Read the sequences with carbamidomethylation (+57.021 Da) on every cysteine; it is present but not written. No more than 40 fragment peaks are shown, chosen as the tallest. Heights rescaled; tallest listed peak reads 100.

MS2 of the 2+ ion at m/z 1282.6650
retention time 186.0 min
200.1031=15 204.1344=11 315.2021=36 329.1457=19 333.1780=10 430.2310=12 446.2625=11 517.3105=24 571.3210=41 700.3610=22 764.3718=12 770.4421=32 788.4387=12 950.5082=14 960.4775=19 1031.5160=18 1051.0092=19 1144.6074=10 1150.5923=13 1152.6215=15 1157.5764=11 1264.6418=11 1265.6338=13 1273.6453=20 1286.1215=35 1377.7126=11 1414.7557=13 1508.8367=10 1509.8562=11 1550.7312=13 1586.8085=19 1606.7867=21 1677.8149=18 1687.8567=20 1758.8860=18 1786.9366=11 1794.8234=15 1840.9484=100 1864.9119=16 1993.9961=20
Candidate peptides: {"LQAAGVSFLANDNIAEHIEPGELR": "highly likely"}
Mods: none | Order not shown by the fragments: L1-L9, N11-D12, N13-I14, A15-E16, H17-I18, P20-R24
Peak labels: 200.1031 (int(AAG)), 571.3210 (y5+), 700.3610 (y6+), 950.5082 (y8+), 960.4775 (y17-H2O++), 1150.5923 (y10+), 1273.6453 (precursor-H2O++), 1377.7126 (y12+), 1414.7557 (b14+), 1606.7867 (y14+), 1677.8149 (y15+), 1993.9961 (b19+)

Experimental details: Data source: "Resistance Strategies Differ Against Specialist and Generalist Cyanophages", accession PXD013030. Conditions of this sample: organism: Synechococcus; treatment: cyanophage infection. The proteins had been digested by trypsin. Which instrument and fragmentation? Q Exactive and HCD.